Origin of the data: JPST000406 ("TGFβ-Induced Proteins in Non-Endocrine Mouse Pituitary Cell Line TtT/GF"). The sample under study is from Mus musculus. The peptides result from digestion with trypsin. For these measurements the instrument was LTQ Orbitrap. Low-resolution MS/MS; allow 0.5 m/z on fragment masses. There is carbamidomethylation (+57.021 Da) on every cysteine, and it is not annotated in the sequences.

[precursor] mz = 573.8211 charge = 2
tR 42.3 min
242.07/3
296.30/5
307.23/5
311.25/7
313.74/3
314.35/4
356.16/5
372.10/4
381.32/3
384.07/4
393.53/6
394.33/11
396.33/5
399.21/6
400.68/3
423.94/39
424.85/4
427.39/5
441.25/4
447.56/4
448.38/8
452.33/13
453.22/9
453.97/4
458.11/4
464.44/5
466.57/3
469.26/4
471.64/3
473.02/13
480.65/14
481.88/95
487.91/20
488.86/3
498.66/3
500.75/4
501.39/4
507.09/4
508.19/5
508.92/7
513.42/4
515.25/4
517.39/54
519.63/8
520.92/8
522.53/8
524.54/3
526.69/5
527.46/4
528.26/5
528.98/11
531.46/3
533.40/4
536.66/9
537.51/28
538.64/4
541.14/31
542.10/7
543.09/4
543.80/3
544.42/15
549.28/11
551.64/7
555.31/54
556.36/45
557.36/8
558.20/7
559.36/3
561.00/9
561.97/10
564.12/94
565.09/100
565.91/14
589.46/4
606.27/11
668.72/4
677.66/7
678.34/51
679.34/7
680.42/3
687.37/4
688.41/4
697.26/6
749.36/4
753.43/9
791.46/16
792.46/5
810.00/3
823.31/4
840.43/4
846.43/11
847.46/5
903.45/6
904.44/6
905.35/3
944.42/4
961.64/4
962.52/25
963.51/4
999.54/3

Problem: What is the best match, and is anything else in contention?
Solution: LAGNLHFSGPK[Label:13C(6)] (confident)

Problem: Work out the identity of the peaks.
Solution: {"b(3)": 242.07, "y(3)": 307.23, "b(4)": 356.16, "y(4)": 394.33, "b(5)-NH3": 452.33, "b(5)": 469.26, "y(9) 2+": 481.88, "y(10) 2+": 517.39, "y(5)": 541.14, "y(5) isotope": 542.10, "parent-H2O 2+": 565.09, "b(6)": 606.27, "y(6)": 678.34, "y(6) isotope": 679.34, "b(7)": 753.43, "y(7)": 791.46, "y(7) isotope": 792.46, "b(8)": 840.43, "y(9)": 962.52, "y(9) isotope": 963.51}